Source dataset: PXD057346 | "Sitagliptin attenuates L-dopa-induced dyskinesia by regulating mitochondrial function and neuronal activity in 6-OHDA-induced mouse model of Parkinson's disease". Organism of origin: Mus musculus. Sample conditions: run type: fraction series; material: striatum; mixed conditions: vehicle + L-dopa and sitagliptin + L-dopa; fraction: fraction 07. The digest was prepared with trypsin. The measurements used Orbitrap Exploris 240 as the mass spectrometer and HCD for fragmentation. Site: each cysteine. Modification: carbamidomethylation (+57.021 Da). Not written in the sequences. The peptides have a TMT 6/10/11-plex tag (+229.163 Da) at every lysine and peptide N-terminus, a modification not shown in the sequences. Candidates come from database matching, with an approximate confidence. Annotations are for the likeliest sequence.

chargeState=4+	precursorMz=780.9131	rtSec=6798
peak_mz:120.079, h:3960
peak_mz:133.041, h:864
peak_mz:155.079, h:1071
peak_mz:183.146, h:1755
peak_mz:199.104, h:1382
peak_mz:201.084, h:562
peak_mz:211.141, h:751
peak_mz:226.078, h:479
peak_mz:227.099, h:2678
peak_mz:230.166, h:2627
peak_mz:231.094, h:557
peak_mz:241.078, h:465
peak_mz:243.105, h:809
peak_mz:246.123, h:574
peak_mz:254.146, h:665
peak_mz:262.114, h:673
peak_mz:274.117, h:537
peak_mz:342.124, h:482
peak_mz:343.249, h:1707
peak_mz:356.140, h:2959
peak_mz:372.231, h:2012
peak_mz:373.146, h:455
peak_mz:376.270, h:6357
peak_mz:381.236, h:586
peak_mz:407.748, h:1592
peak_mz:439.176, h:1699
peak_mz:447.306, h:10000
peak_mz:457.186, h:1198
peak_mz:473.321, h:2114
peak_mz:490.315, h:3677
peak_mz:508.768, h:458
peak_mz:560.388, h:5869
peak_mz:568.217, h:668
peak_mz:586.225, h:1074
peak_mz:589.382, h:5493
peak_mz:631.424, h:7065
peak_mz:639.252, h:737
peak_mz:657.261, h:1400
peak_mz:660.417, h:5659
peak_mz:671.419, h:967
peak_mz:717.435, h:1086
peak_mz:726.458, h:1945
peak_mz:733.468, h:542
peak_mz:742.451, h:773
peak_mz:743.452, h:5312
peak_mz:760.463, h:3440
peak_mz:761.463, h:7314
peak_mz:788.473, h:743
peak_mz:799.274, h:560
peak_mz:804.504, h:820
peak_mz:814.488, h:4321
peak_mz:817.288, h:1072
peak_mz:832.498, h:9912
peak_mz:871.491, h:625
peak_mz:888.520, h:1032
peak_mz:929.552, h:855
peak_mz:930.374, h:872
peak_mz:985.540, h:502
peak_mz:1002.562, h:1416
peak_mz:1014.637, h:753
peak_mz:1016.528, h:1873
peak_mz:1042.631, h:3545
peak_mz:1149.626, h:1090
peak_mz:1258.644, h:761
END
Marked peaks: 376.270 y1 | 447.306 y2 | 560.388 y3 | 631.424 y4 | 760.463 y5 | 888.520 y6 | 1002.562 y7 | 1149.626 y8 | 343.249 b1 | 490.315 b2 | 589.382 b3 | 660.417 b4 | 761.463 b5 | 832.498 b6 | 929.552 b7 | 1042.631 b8 | 742.451 y5-H2O | 871.491 y6-NH3 | 985.540 y7-NH3 | 743.452 b5-H2O | 814.488 b6-H2O | 733.468 a5 | 804.504 a6 | 1014.637 a8 | 183.146 int(PL-CO) | 199.104 int(PE-CO) | 201.084 int(EA) | 211.141 int(PL) | 227.099 int(PE) | 231.094 int(ET) | 243.105 int(NQ) | 246.123 int(CL-CO) | 262.114 int(FN) | 274.117 int(CL) | 356.140 int(PEE) | 457.186 int(PEET) | 586.225 int(PEETE) | 657.261 int(PEETEA) | 120.079 Imm-F | 133.041 Imm-C(cam) | 230.166 tag ion
Putative IDs:
1) LFVATAPLPEETEACLFNQEALAK: confident
PTMs: only the fixed ones
Molecular formula: C136[13C]8H228N30[15N]2O42S
Explained intensity: 83%
Bond coverage: 16 of 23
From protein: Nesprin-1 (Syne1, Q6ZWR6)
Position in protein: 6404-6427
Taxon: Mus musculus
Neutral mass: 3119.623 Da
Stretches of unproven order: P9-L16